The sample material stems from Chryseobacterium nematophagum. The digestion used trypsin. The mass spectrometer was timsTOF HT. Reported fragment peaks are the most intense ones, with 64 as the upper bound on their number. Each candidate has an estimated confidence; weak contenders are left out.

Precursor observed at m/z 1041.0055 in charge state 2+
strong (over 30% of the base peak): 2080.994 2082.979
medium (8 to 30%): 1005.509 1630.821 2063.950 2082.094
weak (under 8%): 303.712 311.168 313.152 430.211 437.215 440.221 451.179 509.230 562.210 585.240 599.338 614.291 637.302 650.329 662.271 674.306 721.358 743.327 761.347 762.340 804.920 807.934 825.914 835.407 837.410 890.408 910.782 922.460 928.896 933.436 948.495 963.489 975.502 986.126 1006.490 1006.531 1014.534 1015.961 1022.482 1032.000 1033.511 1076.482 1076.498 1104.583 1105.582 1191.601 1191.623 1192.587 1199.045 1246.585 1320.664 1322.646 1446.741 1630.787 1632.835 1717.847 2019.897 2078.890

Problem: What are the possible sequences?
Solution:
- FSESPNVQ[+0.9840]SVGINANVFDR [strong]

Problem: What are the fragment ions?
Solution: 311.168 internal-PNV, 437.215 y3, 451.179 b4, 650.329 y5, 662.271 b6, 721.358 y6, 743.327 b7-18, 761.347 b7, 835.407 y7, 948.495 y8, 1005.509 y9, 1032.000 precursor-18^2, 1076.482 b10, 1104.583 y10, 1105.582 y10 iso1, 1191.601 y11, 1246.585 b12, 1320.664 y12, 1630.821 y15, 1717.847 y16, 2080.994 precursor

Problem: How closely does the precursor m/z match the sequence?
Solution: Since the calculated m/z is 1041.0004, the error works out to +4.9 ppm.

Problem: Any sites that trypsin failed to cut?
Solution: Zero.

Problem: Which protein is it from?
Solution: Type IX secretion system membrane protein PorP/SprF (D1632_05115, A0A3M7LFM6), residues 61 to 79; it is shared, with other genes numbering 1.

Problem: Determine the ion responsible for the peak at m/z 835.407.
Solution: You are looking at y7 at m/z 835.407, which corresponds to the last 7 residues (NANVFDR), charge 1+.